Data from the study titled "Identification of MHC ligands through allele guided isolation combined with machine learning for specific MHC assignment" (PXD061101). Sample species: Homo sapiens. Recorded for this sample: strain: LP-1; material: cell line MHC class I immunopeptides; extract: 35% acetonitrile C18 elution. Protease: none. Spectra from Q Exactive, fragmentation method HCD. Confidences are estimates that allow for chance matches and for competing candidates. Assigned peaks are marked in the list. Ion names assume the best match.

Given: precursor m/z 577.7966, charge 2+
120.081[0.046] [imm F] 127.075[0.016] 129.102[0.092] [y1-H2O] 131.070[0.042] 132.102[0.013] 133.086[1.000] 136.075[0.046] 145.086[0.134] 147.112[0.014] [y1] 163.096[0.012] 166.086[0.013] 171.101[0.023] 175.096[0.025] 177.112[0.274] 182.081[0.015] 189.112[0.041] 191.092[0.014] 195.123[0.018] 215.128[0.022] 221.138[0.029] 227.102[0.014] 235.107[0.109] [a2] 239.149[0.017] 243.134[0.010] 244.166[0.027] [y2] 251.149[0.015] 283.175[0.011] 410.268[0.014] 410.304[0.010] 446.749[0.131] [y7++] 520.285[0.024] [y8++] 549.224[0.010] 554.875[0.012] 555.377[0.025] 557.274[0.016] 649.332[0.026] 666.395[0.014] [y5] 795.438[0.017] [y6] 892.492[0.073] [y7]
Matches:
1) DFPEKFFPK: 0.99
Theoretical neutral mass: 1153.5808 Da; Matched intensity: 22%; Cleavages seen: 6 of 8; Stretches of unproven order: K5-F7